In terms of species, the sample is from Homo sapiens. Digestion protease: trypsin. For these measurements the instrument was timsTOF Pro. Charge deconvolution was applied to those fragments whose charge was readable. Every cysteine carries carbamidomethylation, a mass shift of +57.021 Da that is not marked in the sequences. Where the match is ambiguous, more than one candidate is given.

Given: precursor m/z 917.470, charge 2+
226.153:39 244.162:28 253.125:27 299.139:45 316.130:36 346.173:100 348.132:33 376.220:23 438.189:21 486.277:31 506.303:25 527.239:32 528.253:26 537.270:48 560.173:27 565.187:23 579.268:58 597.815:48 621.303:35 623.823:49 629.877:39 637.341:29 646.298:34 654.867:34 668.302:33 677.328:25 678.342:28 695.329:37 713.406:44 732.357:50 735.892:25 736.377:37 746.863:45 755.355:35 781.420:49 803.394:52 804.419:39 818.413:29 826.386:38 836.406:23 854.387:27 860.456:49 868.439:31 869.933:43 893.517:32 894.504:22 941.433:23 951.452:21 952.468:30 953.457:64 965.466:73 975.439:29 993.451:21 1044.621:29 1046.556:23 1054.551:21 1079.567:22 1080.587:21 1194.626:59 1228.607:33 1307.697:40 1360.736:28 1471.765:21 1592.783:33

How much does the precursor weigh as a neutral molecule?
The m/z less the proton mass (1.00728), all multiplied by 2, is 1832.925 Da.

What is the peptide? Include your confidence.
#1 VTYYLDWIHHYVPK: 0.99

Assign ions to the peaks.
346.17	b_3-H2O
1194.63	y_9
597.82	y_9 2+
1307.70	y_10
755.36	b_6
893.52	y_7
244.16	y_2
735.89	y_11 2+
506.30	y_4
941.43	b_7
1079.57	y_8
1054.55	b_8

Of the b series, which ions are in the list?
b6, b7 and b8.

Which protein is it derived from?
Tryptase beta-2 (TPSB2, P20231), residues 260 to 273; number of other genes with the same peptide: 1.

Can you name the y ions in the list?
y2, y4, y7, y8, y9, y10 and y11.